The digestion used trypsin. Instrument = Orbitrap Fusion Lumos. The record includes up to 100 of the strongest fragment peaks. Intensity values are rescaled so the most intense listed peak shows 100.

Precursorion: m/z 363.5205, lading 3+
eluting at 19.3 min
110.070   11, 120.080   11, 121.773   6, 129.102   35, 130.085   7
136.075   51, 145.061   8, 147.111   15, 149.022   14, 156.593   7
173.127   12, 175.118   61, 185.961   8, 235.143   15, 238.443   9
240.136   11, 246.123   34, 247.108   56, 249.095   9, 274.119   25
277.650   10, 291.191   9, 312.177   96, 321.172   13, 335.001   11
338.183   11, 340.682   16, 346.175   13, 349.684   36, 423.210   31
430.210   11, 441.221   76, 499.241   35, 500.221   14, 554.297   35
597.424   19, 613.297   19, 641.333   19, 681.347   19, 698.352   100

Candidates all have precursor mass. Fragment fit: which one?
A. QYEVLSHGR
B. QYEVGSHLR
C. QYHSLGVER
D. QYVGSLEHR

D

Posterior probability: 0.99
Peak labels: 175.118 [y1] | 312.177 [y2] | 156.593 [y2 2+] | 441.221 [y3] | 554.297 [y4] | 641.333 [y5] | 321.172 [y5 2+] | 698.352 [y6] | 349.684 [y6 2+] | 423.210 [y3-H2O] | 340.682 [y6-H2O 2+] | 274.119 [b2-H2O] | 430.210 [b4-H2O] | 145.061 [internal-GS] | 110.070 [imm(H)] | 136.075 [imm(Y)]